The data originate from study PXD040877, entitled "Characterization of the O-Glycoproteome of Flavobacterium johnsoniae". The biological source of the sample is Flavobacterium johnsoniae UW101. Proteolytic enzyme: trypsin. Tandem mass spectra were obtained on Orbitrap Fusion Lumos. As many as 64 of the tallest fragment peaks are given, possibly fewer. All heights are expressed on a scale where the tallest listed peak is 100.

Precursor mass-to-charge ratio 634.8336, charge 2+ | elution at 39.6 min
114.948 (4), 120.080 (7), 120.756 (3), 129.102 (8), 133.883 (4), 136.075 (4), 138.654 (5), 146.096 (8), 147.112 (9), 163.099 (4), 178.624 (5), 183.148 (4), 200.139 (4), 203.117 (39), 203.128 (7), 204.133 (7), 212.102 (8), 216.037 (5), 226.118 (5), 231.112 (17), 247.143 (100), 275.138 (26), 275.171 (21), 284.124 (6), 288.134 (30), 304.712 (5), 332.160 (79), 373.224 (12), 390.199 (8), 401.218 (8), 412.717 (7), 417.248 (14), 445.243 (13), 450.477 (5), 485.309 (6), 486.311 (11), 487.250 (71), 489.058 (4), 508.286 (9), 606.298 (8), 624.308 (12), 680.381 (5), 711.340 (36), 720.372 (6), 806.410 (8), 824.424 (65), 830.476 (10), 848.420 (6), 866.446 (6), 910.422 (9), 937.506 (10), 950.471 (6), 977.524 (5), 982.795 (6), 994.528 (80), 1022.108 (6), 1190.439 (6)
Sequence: [Delta:H(2)C(2)]-TFGIISHPDAGK, high, 85%
Modifications: an acetaldehyde adduct on the N-terminus; Error: -2.7 ppm; Bonds covered: 10 of 11; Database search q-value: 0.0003; From protein: Peptide chain release factor 3 (prfC, A5FIJ7); Species: Flavobacterium johnsoniae; Residues whose order the peaks leave open: T1-F2
Fragment matches: {"147.112": "y1", "204.133": "y2", "275.171": "y3", "390.199": "y4", "487.250": "y5", "624.308": "y6", "711.340": "y7", "824.424": "y8", "412.717": "y8(2+)", "937.506": "y9", "994.528": "y10", "275.138": "b2", "332.160": "b3", "445.243": "b4", "129.102": "y1-18", "606.298": "y6-18", "806.410": "y8-18", "247.143": "a2", "417.248": "a4", "284.124": "internal PDA", "120.080": "F immonium"}